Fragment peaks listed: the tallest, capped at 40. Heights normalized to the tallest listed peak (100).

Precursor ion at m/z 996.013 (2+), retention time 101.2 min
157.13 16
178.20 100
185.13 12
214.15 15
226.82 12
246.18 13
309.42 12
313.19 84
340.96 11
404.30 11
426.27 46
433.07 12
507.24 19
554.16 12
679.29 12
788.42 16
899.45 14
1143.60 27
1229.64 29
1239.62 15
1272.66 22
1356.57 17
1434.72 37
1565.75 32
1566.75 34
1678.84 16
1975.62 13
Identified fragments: {"313.19": "b3", "426.27": "b4", "1434.72": "y12", "1566.75": "y13 isotope", "1565.75": "y13", "1143.60": "y10", "157.13": "a2", "788.42": "y7", "1678.84": "y14", "899.45": "y8-NH3", "246.18": "y2", "185.13": "b2"}
Best match: AIQIMYQNLQQDGLEKV [90%]
Mods: none
Monoisotopic mass: 1990.0194 Da
Share of listed intensity explained: 53%
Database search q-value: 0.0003
Taxon: Homo sapiens
Neutral mass: 1990.011 Da
Termini: one end was not made by the enzyme

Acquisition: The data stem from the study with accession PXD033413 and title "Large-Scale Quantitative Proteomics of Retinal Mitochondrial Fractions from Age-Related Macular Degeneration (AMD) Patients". Species of origin: Homo sapiens. The sample: material: retinal pigment epithelium, organelle-enriched fraction; clinical group: early AMD (Minnesota Grading System stage 2). Cleavage enzyme: trypsin. Instrument = Orbitrap Fusion Lumos.